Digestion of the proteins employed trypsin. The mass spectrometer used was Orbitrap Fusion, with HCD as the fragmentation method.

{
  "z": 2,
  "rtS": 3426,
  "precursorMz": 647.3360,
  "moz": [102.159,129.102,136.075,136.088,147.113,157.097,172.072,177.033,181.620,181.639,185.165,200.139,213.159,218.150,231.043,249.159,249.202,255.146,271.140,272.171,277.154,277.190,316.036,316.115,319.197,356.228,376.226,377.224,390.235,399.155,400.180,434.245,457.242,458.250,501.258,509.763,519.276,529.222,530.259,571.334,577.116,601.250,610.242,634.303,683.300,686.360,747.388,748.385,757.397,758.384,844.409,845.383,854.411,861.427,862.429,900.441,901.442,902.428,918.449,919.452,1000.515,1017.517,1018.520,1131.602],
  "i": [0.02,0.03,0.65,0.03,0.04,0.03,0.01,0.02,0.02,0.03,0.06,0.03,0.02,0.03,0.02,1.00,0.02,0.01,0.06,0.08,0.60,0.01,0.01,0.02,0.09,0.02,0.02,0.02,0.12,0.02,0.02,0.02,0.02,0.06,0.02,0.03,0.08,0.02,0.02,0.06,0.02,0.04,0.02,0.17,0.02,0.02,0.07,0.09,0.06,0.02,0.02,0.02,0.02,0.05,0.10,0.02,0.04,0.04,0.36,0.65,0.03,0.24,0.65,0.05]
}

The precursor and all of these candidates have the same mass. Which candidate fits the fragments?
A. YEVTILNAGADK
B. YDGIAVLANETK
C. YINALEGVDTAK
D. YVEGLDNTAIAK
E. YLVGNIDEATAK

Result: E, YLVGNIDEATAK.

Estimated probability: 99%
Ion assignments: 129.102 is y1-H2O+, 136.075 is imm(Y), 147.113 is y1+, 157.097 is internal VG, 172.072 is internal GN, 185.165 is internal LV-CO, 200.139 is y2-H2O+, 213.159 is internal LV, 218.150 is y2+, 249.159 is a2+, 271.140 is internal VGN, 277.154 is b2+, 316.115 is internal DEA, 319.197 is y3+, 376.226 is b3+, 390.235 is y4+, 400.180 is internal GNID, 519.276 is y5+, 530.259 is b5-NH3+, 634.303 is y6+, 747.388 is y7+, 757.397 is b7-H2O+, 844.409 is y8-NH3+, 861.427 is y8+, 900.441 is y9-H2O+, 918.449 is y9+, 1017.517 is y10+